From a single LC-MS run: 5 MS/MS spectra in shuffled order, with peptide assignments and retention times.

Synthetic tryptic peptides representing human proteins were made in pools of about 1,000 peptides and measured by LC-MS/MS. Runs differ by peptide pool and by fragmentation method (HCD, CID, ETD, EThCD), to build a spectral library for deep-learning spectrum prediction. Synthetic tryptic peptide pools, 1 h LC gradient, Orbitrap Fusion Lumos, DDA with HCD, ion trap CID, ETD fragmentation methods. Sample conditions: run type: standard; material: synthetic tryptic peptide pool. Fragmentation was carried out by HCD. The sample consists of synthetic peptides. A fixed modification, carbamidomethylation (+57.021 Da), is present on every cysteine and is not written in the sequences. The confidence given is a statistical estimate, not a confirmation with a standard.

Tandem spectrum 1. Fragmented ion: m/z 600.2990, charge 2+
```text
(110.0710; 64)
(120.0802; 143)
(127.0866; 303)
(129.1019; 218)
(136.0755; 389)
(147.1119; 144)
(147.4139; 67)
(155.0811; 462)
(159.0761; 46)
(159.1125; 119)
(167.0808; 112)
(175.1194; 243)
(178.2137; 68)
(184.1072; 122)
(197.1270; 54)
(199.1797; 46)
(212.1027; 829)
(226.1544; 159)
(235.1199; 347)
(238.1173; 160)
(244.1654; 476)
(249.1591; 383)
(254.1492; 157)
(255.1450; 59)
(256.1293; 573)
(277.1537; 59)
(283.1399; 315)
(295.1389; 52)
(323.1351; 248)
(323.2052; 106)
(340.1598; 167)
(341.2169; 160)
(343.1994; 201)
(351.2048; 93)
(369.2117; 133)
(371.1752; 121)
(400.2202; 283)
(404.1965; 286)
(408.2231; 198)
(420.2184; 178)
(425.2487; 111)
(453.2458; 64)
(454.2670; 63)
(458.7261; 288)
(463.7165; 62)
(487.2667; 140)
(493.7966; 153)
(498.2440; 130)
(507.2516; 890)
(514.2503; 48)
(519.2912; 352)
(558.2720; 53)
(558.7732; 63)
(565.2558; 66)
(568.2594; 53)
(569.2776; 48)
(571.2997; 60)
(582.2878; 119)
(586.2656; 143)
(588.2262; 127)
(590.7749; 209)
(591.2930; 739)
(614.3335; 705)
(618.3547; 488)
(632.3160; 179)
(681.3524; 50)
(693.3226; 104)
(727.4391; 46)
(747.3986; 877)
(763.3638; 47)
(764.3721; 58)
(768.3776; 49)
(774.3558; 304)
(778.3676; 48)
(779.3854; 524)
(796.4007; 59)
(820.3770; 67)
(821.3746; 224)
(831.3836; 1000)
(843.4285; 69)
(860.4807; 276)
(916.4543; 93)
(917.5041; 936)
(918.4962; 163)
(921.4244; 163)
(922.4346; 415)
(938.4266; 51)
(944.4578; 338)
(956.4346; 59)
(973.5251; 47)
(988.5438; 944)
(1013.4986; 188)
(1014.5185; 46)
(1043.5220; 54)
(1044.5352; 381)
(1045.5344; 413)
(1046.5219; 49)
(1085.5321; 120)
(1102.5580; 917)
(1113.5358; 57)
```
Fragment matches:
147.1119 → y1 +K
244.1654 → y2 +P
404.1965 → y3 +C
614.3335 → y5 +PL
774.3558 → y6 +C
831.3836 → y7 +G
155.0811 → b2 +PG
256.1293 → b3 +T
369.2117 → b4 +L
586.2656 → b6 +GC
796.4007 → b8 +PL
956.4346 → b9 +C
129.1019 → y1-H2O
226.1544 → y2-H2O
514.2503 → y9-H2O 2+
238.1173 → b3-H2O
351.2048 → b4-H2O
408.2231 → b5-H2O
568.2594 → b6-H2O
938.4266 → b9-H2O
127.0866 → a2
341.2169 → a4
558.2720 → a6
591.2930 → parent-H2O 2+
371.1752 → int(CPL)
Candidates:
#1 PGTLGCPLCPK (prob. 99%)
RT: 28.7 min

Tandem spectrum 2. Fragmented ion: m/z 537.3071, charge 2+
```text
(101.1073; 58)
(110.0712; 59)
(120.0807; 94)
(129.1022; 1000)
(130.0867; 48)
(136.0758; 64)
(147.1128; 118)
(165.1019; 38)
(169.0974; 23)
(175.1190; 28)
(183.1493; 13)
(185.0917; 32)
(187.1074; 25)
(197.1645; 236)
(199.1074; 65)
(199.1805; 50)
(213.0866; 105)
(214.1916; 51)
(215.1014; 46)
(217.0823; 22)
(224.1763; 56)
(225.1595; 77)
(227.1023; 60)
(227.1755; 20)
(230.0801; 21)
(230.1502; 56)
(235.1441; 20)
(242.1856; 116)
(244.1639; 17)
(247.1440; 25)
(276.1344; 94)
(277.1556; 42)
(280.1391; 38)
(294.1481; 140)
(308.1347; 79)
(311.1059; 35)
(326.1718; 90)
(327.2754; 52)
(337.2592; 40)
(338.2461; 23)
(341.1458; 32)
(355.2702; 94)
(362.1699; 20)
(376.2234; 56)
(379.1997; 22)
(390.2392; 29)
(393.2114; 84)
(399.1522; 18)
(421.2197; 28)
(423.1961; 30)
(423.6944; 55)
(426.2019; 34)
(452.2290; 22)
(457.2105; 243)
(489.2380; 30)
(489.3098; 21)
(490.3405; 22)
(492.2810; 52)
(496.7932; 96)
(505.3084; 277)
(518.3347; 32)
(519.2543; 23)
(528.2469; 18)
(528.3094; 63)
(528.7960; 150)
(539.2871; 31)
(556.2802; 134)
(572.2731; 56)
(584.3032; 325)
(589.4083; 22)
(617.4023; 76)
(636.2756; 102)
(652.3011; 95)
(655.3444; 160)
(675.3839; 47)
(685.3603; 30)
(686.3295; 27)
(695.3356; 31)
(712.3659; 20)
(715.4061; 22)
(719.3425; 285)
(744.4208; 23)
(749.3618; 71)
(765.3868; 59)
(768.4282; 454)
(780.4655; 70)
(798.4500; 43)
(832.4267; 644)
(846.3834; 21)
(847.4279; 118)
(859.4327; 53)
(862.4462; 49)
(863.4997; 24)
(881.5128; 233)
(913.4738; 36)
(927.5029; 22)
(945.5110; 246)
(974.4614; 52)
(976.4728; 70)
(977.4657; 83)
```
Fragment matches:
147.1128 → y1 +K
294.1481 → y2 +M(+15.99)
457.2105 → y3 +Y
556.2802 → y4 +V
719.3425 → y5 +Y
832.4267 → y6 +I
945.5110 → y7 +I
242.1856 → b2 +KI
355.2702 → b3 +I
518.3347 → b4 +Y
617.4023 → b5 +V
780.4655 → b6 +Y
927.5029 → b7 +M(+15.99)
129.1022 → y1-H2O
130.0867 → y1-NH3
230.1502 → y2-CH4SO
276.1344 → y2-H2O
393.2114 → y3-CH4SO
492.2810 → y4-CH4SO
655.3444 → y5-CH4SO
768.4282 → y6-CH4SO
881.5128 → y7-CH4SO
224.1763 → b2-H2O
225.1595 → b2-NH3
337.2592 → b3-H2O
338.2461 → b3-NH3
863.4997 → b7-CH4SO
101.1073 → a1
214.1916 → a2
327.2754 → a3
490.3405 → a4
589.4083 → a5
505.3084 → parent-CH4SO 2+
528.7960 → parent-NH3 2+
376.2234 → int(IYV)
390.2392 → int(IIY)
426.2019 → int(YVY)
489.3098 → int(IIYV)
539.2871 → int(IYVY)
136.0758 → Imm-Y
Candidates:
#1 KIIYVYM(+15.99)K (prob. 99%)
RT: 23.2 min

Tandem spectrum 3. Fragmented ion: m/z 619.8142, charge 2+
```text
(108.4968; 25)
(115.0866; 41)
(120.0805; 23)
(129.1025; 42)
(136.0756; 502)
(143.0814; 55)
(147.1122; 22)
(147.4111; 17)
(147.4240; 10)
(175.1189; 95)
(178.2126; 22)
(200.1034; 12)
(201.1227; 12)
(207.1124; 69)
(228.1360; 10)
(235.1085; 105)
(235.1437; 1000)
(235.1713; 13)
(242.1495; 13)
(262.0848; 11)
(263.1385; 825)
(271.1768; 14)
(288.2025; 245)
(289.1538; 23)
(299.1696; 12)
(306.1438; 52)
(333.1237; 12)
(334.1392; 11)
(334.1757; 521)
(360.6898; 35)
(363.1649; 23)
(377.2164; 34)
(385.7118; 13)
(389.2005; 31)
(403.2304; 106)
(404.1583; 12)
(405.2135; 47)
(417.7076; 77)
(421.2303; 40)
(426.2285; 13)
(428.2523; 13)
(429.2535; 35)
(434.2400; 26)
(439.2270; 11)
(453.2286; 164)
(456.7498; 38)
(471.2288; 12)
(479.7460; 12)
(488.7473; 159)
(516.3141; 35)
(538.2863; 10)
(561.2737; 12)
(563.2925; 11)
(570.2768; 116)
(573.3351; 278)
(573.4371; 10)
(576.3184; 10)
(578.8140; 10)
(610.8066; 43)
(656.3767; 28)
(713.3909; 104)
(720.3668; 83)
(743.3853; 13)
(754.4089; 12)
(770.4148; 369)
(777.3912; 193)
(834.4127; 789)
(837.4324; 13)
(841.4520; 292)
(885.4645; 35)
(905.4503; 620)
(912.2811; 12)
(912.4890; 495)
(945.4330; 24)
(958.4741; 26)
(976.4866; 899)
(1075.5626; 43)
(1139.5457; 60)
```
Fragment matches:
175.1189 → y1 +R
288.2025 → y2 +L
403.2304 → y3 +D
516.3141 → y4 +L
573.3351 → y5 +G
720.3668 → y6 +M(+15.99)
360.6898 → y6 2+
777.3912 → y7 +G
389.2005 → y7 2+
834.4127 → y8 +G
417.7076 → y8 2+
905.4503 → y9 +A
453.2286 → y9 2+
976.4866 → y10 +A
488.7473 → y10 2+
1139.5457 → y11 +Y
570.2768 → y11 2+
263.1385 → b2 +VY
334.1757 → b3 +A
405.2135 → b4 +A
271.1768 → y2-NH3
656.3767 → y6-CH4SO
713.3909 → y7-CH4SO
770.4148 → y8-CH4SO
385.7118 → y8-CH4SO 2+
841.4520 → y9-CH4SO
421.2303 → y9-CH4SO 2+
912.4890 → y10-CH4SO
958.4741 → y10-H2O
456.7498 → y10-CH4SO 2+
479.7460 → y10-H2O 2+
1075.5626 → y11-CH4SO
538.2863 → y11-CH4SO 2+
561.2737 → y11-H2O 2+
235.1437 → a2
377.2164 → a4
610.8066 → parent-H2O 2+
115.0866 → int(AA-CO)
143.0814 → int(AA)
200.1034 → int(AAG)
207.1124 → int(YA-CO)
235.1085 → int(YA)
262.0848 → int(GGM(+15.99))
306.1438 → int(YAA)
333.1237 → int(AGGM(+15.99))
363.1649 → int(YAAG)
136.0756 → Imm-Y
Candidates:
#1 VYAAGGM(+15.99)GLDLR (prob. 99%)
RT: 31.0 min

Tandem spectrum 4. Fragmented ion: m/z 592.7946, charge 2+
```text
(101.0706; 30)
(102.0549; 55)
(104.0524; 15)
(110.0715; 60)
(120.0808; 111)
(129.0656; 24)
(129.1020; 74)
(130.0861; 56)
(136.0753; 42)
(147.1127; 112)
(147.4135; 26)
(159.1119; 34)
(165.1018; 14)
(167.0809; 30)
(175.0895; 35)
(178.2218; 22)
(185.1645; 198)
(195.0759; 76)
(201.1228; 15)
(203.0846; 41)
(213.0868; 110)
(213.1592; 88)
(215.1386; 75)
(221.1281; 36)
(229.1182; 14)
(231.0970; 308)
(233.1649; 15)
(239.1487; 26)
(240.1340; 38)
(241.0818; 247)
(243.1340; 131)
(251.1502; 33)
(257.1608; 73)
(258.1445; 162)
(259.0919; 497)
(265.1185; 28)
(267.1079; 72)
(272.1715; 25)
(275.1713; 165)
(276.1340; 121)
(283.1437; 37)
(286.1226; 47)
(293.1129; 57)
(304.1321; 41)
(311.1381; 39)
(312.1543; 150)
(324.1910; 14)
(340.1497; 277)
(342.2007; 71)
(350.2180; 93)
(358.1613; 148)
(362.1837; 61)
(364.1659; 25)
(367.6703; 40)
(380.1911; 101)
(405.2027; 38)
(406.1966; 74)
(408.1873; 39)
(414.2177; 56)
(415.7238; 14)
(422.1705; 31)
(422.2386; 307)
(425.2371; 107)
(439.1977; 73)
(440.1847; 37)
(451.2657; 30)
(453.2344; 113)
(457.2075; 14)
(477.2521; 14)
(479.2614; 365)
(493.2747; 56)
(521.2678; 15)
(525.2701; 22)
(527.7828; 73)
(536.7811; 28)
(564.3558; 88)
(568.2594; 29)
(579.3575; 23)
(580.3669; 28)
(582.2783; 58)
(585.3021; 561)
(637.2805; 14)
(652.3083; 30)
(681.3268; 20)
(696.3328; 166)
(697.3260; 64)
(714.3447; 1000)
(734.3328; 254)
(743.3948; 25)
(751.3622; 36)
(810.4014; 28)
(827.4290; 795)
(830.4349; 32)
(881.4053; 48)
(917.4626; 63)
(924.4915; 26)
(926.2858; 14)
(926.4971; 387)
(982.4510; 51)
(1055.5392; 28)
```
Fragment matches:
147.1127 → y1 +K
275.1713 → y2 +Q
422.2386 → y3 +F
585.3021 → y4 +Y
714.3447 → y5 +E
827.4290 → y6 +I
414.2177 → y6 2+
926.4971 → y7 +V
1055.5392 → y8 +E
259.0919 → b2 +EE
358.1613 → b3 +V
129.1020 → y1-H2O
130.0861 → y1-NH3
257.1608 → y2-H2O
258.1445 → y2-NH3
696.3328 → y5-H2O
810.4014 → y6-NH3
241.0818 → b2-H2O
340.1497 → b3-H2O
453.2344 → b4-H2O
582.2783 → b5-H2O
102.0549 → a1
231.0970 → a2
185.1645 → int(VI-CO)
201.1228 → int(EV-CO)
213.1592 → int(VI)
215.1386 → int(IE-CO)
229.1182 → int(EV)
243.1340 → int(IE)
265.1185 → int(EY-CO)
276.1340 → int(FQ)
283.1437 → int(YF-CO)
293.1129 → int(EY)
311.1381 → int(YF)
324.1910 → int(EVI-H2O)
342.2007 → int(EVI)
406.1966 → int(IEY)
422.1705 → int(EYF-H2O)
439.1977 → int(YFQ)
440.1847 → int(EYF)
101.0706 → Imm-Q
120.0808 → Imm-F
136.0753 → Imm-Y
697.3260 → y5-H2O iso1
Candidates:
#1 EEVIEYFQK (prob. 99%)
RT: 35.8 min

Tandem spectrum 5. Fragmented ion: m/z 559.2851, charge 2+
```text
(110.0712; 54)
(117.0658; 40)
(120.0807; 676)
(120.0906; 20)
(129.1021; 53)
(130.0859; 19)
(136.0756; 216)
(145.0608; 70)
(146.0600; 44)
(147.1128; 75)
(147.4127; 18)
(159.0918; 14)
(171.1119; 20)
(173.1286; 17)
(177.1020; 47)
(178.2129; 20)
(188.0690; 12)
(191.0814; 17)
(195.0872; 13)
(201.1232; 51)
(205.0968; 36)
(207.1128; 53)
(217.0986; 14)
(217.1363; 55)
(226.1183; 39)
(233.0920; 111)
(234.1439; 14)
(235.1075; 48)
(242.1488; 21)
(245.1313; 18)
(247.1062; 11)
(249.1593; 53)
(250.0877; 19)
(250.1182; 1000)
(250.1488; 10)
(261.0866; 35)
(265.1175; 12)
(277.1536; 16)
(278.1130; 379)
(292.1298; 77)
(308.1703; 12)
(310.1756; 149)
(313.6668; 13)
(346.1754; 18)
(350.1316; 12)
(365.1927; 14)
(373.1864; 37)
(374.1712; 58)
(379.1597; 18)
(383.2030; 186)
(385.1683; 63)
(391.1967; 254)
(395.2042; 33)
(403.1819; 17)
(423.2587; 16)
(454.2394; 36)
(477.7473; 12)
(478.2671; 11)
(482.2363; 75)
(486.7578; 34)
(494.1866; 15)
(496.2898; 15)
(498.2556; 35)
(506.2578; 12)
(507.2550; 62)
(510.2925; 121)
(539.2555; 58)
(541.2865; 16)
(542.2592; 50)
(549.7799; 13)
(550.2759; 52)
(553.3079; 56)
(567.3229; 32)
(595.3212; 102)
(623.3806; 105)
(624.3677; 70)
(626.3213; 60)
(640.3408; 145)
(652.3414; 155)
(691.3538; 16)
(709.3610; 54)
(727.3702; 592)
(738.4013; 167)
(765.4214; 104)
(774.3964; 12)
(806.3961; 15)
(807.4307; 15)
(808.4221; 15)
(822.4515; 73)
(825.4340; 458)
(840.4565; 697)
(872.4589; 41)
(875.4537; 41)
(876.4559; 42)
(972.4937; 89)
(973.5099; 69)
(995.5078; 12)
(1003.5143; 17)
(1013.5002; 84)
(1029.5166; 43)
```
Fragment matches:
383.2030 → y4
496.2898 → y5 +L
553.3079 → y6 +G
640.3408 → y7 +S
727.3702 → y8 +S
840.4565 → y9 +L
1003.5143 → y10 +Y
278.1130 → b2 +NY
391.1967 → b3 +L
171.1119 → y2-H2O
365.1927 → y4-H2O
709.3610 → y8-H2O
822.4515 → y9-H2O
261.0866 → b2-NH3
373.1864 → b3-H2O
374.1712 → b3-NH3
250.1182 → a2
550.2759 → parent-H2O 2+
117.0658 → int(SG-CO)
145.0608 → int(SG)
173.1286 → int(LS-CO)
195.0872 → int(HG)
201.1232 → int(LS)
249.1593 → int(YL-CO)
277.1536 → int(YL)
308.1703 → int(GLH)
395.2042 → int(SGLH)
110.0712 → Imm-H
136.0756 → Imm-Y
Candidates:
#1 NYLSSGLHGLG (prob. 99%)
RT: 36.5 min